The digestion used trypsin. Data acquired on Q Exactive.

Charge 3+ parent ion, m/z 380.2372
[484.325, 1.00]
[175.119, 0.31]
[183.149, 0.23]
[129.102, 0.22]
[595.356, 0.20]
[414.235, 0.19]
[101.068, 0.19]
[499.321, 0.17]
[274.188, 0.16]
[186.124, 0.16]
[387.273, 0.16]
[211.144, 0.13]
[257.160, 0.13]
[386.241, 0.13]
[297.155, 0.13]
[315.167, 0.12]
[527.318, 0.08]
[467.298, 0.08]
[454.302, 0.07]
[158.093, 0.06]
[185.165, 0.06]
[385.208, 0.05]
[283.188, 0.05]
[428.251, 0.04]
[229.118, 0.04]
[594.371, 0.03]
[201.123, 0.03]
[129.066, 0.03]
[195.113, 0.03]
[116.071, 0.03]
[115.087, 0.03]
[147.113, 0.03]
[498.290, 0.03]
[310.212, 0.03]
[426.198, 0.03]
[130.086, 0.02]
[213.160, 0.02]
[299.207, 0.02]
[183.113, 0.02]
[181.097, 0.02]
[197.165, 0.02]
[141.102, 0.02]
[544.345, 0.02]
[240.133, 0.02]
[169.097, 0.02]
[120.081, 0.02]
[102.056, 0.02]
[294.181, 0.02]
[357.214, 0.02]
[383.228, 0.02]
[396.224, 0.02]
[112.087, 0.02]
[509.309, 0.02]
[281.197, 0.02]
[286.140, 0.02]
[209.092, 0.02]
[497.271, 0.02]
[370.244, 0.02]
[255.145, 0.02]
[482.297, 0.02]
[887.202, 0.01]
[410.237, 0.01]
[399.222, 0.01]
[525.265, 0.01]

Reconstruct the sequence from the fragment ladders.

The precursor sits at m/z 380.2372 with charge 3+, so the neutral mass is 1137.690 Da.

The y series is read from the C-terminus and starts from water plus a proton (19.018):
y1 175.119: +156.101 = R
y2 274.188: +99.069 = V
y3 387.273: +113.085 = L/I
y4 484.325: +97.052 = P
From the final y ion to the full peptide (MH+): 654.37 = an unread stretch

With a proton (1.007) as the starting point, the b ladder from the N-terminus reads:
b2 186.124: +185.117 = possibly G + K (order not shown)
b3 315.167: +129.043 = E
b4 414.235: +99.068 = V
b5 527.318: +113.083 = L/I

Given the precursor mass, the b ion at 527.318 and the y ion at 484.325 break bonds that are 128.06 apart: Q

These singly charged ions give only part of the sequence: <gap 185.117>EVLQPLVR. L stands for leucine or isoleucine, which have the same mass.

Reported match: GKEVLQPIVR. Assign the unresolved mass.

GK accounts for the 185.117 gap (calc. 185.116).
The peptide's calculated mass is 1137.687 Da.

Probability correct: 99%
Labelled peaks:
* 484.325 = y4
* 175.119 = y1
* 183.149 = int PI-CO
* 595.356 = y5-NH3
* 414.235 = b4
* 499.321 = a5
* 274.188 = y2
* 186.124 = b2
* 387.273 = y3
* 211.144 = int PI
* 257.160 = y2-NH3
* 386.241 = a4
* 297.155 = b3-H2O
* 315.167 = b3
* 527.318 = b5
* 467.298 = y4-NH3
* 158.093 = y1-NH3
* 185.165 = int VL-CO
* 229.118 = int EV
* 201.123 = int EV-CO
* 310.212 = int PIV
* 213.160 = int VL
* 169.097 = b2-NH3
* 102.056 = immonium E
* 357.214 = int KEV
* 396.224 = b4-H2O
* 112.087 = immonium R-NH3
* 509.309 = b5-H2O
* 370.244 = y3-NH3